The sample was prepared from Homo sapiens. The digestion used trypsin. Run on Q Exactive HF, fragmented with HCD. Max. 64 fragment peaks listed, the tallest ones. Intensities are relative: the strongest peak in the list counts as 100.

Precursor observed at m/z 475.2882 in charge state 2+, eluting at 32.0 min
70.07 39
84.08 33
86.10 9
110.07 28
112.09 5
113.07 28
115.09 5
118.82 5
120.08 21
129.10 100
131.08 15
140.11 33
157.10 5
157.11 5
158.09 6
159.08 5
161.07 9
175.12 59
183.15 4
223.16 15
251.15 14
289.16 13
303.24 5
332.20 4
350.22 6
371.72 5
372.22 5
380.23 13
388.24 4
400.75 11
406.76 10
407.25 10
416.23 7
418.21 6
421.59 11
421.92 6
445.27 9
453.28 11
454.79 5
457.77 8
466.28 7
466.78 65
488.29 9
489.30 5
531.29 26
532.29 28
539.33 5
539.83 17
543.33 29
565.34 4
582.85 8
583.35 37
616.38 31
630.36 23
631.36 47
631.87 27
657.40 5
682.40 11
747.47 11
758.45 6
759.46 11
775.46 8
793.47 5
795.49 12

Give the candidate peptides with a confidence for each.
#1 HLRPGTLR (confidence 0.90)

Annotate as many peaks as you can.
- y1 +R, 175.12
- y5, 543.33
- y6^2 +R, 350.22
- y7^2 +L, 406.76
- b2 +HL, 251.15
- b3 +R, 407.25
- b7, 775.46
- b7^2, 388.24
- y1-18, 157.11
- y1-17, 158.09
- y6-17, 682.40
- y7-17, 795.49
- a2, 223.16
- a7, 747.47
- p-17^2, 466.78
- imm. P, 70.07
- imm. L/I, 86.10
- imm. H, 110.07
- imm. R-17, 112.09
Likely also present: GMKVIENR (2+), giving y2 289.16, b4 416.23, y3 418.21, y4 531.29, y5 630.36